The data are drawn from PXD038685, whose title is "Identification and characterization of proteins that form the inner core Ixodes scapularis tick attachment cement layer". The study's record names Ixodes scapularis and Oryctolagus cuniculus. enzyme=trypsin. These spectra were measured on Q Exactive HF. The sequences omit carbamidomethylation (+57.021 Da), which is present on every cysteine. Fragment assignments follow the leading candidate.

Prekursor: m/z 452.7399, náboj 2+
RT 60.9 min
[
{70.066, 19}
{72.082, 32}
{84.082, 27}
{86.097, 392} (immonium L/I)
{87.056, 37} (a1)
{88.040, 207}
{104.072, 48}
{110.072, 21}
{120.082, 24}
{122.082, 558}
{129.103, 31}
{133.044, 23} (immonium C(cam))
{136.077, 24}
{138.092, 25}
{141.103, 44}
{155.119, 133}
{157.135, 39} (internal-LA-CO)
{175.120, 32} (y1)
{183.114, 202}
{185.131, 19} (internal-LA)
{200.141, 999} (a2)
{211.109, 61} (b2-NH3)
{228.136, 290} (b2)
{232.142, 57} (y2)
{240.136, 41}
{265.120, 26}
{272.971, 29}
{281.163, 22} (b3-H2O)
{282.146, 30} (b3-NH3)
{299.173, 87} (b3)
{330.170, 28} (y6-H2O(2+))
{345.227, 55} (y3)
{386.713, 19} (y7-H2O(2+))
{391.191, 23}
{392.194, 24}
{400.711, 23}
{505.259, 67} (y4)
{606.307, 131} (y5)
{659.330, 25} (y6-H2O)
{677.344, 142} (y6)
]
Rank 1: NLATCLGR
ID confidence: 99%
Modifications: only the fixed ones; Elemental formula: C36H65N13O12S; Theoretical neutral mass: 903.4596 Da; Source protein: Vitellogenin domain-containing protein (IscW_ISCW004526, B7PH02); Organism: Ixodes scapularis